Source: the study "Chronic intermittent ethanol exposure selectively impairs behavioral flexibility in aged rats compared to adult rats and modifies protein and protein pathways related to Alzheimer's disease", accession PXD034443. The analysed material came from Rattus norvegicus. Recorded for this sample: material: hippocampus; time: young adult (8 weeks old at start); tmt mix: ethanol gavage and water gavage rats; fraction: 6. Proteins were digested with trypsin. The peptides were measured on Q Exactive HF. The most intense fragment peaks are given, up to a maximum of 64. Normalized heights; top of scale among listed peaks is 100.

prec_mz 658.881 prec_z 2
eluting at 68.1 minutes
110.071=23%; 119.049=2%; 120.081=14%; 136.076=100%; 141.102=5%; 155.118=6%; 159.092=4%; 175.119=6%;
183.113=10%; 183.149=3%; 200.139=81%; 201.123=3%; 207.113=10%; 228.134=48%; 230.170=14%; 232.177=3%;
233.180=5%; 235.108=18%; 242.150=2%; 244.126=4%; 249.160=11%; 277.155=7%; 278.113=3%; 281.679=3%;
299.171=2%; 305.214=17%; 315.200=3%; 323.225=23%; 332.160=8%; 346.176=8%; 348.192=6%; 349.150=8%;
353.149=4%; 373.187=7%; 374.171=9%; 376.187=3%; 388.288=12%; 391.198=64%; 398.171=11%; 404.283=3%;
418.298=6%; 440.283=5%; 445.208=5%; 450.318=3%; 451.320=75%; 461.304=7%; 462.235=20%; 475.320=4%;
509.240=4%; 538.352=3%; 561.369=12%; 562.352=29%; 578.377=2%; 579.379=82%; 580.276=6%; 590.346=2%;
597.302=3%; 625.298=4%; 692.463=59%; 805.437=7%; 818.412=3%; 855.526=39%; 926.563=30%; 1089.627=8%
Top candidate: NLYAYIQK(tmtpro)
Confidence: 99%
Molecular formula: C56[13C]7H98N12[15N]2O16; Calculated mass: 1315.7461 Da; Share of listed intensity explained: 76%; Bonds covered: 6 of 7; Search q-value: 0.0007; Protein's organism: Rattus norvegicus; Order not fixed by the main ion series: N1-L2
Labelled peaks:
110.071=23% <?>; 119.049=2% <?>; 120.081=14% <?>; 136.076=100% <immonium Y>; 141.102=5% <?>; 155.118=6% <?>; 159.092=4% <?>; 175.119=6% <?>;
183.113=10% <?>; 183.149=3% <?>; 200.139=81% <a2+>; 201.123=3% <?>; 207.113=10% <internal YA-CO>; 228.134=48% <b2+>; 230.170=14% <?>; 232.177=3% <?>;
233.180=5% <?>; 235.108=18% <internal YA>; 242.150=2% <internal IQ>; 244.126=4% <?>; 249.160=11% <internal LY-CO>; 277.155=7% <internal LY>; 278.113=3% <?>; 281.679=3% <?>;
299.171=2% <?>; 305.214=17% <whole tag>; 315.200=3% <?>; 323.225=23% <?>; 332.160=8% <?>; 346.176=8% <?>; 348.192=6% <internal LYA>; 349.150=8% <?>;
353.149=4% <?>; 373.187=7% <b3-H2O+>; 374.171=9% <b3-NH3+>; 376.187=3% <?>; 388.288=12% <?>; 391.198=64% <b3+>; 398.171=11% <internal YAY>; 404.283=3% <?>;
418.298=6% <?>; 440.283=5% <?>; 445.208=5% <b4-NH3+>; 450.318=3% <?>; 451.320=75% <y1+>; 461.304=7% <?>; 462.235=20% <b4+>; 475.320=4% <?>;
509.240=4% <?>; 538.352=3% <?>; 561.369=12% <y2-H2O+>; 562.352=29% <y2-NH3+>; 578.377=2% <?>; 579.379=82% <y2+>; 580.276=6% <?>; 590.346=2% <?>;
597.302=3% <a5+>; 625.298=4% <b5+>; 692.463=59% <y3+>; 805.437=7% <?>; 818.412=3% <?>; 855.526=39% <y4+>; 926.563=30% <y5+>; 1089.627=8% <y6+>